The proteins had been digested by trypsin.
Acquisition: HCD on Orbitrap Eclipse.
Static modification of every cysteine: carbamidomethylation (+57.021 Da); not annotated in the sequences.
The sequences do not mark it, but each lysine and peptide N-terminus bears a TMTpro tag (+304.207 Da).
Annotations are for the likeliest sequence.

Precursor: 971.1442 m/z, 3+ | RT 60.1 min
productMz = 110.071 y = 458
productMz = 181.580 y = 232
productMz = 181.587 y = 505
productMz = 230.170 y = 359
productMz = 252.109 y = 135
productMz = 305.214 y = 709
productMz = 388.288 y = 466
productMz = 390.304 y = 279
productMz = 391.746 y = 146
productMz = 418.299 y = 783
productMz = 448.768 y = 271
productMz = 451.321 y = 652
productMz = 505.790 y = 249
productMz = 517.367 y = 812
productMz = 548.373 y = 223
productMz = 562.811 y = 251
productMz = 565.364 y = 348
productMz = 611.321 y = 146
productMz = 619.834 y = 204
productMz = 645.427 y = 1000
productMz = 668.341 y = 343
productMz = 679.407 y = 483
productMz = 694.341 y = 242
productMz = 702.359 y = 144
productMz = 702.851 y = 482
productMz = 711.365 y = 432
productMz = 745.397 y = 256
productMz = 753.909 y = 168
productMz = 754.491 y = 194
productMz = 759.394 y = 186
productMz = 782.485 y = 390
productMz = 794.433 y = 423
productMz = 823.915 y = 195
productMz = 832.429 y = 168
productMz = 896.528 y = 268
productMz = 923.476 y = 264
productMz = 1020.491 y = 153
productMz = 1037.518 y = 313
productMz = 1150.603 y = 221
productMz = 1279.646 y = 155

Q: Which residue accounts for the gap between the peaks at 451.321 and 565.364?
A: The distance between the peaks is 114.043, which fits the residue mass of asparagine (N), 114.043.

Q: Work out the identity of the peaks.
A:
| m/z | ion |
|---|---|
| 451.32 | y1 |
| 565.36 | y2 |
| 679.41 | y3 |
| 794.43 | y4 |
| 923.48 | y5 |
| 1037.52 | y6 |
| 1150.60 | y7 |
| 1279.65 | y8 |
| 418.30 | b1 |
| 517.37 | b2 |
| 645.43 | b3 |
| 782.49 | b4 |
| 391.75 | b4²⁺ |
| 896.53 | b5 |
| 448.77 | b5²⁺ |
| 505.79 | b6²⁺ |
| 562.81 | b7²⁺ |
| 619.83 | b8²⁺ |
| 1020.49 | y6-NH3 |
| 611.32 | b8-NH3²⁺ |
| 668.34 | b9-NH3²⁺ |
| 711.37 | b10-H3PO4²⁺ |
| 832.43 | b12-H3PO4²⁺ |
| 390.30 | a1 |
| 754.49 | a4 |
| 252.11 | int(HN) |
| 110.07 | imm. H |
| 305.21 | intact tag |

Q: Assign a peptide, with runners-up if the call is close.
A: LVQHNNNNNS[+79.9663]IELNEDNNK (confidence 99%)

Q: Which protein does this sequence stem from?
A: Selenide water dikinase, putative (PF3D7_0910400, Q8I348), residues 636 to 654.

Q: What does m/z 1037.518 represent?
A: Ion y6 is the peak at m/z 1037.518: the last 6 residues (NEDNNK), charge 1+.